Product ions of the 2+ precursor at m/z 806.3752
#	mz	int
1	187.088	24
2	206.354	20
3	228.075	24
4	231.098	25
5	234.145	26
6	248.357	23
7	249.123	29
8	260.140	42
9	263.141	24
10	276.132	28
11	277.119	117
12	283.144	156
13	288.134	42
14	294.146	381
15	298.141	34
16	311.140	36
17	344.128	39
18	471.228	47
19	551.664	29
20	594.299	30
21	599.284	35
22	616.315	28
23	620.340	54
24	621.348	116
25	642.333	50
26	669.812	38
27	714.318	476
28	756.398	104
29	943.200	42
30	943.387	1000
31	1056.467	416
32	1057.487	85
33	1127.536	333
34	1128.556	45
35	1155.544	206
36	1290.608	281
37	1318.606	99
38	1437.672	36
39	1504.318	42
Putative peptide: ARNEQDGGDLVYFQ
Probability: 0.99
Molecular formula: C69H102N20O25; Error: +2.1 ppm; Share of listed intensity explained: 70%; Backbone bonds with an ion: 7 of 13; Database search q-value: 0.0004; Measured neutral mass: 1610.736 Da
Fragment annotation: 943.387 = b9; 714.318 = b6; 1056.467 = b10; 294.146 = y2; 1290.608 = a12; 1155.544 = b11; 283.144 = internal-YF-28; 277.119 = y2-17; 1318.606 = b12; 471.228 = b4; 311.140 = internal-YF; 599.284 = b5; 263.141 = internal-VY

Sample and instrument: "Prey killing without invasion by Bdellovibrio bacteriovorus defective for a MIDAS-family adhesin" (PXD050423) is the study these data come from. Sample details: organism: Escherichia coli prey with Bdellovibrio bacteriovorus predator; strain: B. bacteriovorus HD100 Δbd0875 on E. coli S17-1; material: empty bdelloplasts enriched by Percoll gradient; genotype: predator deletion of bd0875 (MIDAS adhesin). The digest was prepared with trypsin. Mass spectrometer: Q Exactive. Fragmentation method: HCD.